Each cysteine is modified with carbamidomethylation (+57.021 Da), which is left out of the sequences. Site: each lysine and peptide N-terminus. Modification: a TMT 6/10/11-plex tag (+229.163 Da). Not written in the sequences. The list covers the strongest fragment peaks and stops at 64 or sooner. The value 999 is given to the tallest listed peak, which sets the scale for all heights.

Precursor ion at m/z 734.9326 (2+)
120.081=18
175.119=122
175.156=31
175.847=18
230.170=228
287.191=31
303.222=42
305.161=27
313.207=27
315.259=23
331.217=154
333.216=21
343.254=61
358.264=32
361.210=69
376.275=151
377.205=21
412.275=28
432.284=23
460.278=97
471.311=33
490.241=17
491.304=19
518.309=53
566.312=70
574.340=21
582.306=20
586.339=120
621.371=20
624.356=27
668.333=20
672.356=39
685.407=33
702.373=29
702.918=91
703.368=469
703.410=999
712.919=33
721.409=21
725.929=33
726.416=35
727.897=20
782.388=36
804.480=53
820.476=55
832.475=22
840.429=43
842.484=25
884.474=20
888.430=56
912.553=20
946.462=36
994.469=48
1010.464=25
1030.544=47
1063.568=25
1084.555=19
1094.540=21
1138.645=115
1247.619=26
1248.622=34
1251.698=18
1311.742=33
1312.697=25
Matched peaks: 175.12: y1, 230.17: tag ion, 303.22: a1, 331.22: b1, 725.93: precursor-H2O^2, 726.42: precursor-NH3^2, 842.48: b6, 912.55: y8, 1138.65: y10
Suggested sequence: TPEALTPILER (0.90)
Modified residues: only the fixed ones
Formula: C63[13C]4H114N15[15N]O20
Monoisotopic mass: 1467.8500 Da
Precursor mass error: +0.5 ppm
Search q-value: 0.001
Observed mass: 1467.851 Da

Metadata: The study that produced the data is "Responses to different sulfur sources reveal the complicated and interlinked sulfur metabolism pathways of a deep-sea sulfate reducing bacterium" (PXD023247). Sample: Oceanidesulfovibrio marinus. Recorded for this sample: run type: fraction series; strain: CS1; material: cells. The digesting enzyme was trypsin. Fragmentation: HCD; instrument: Q Exactive Plus.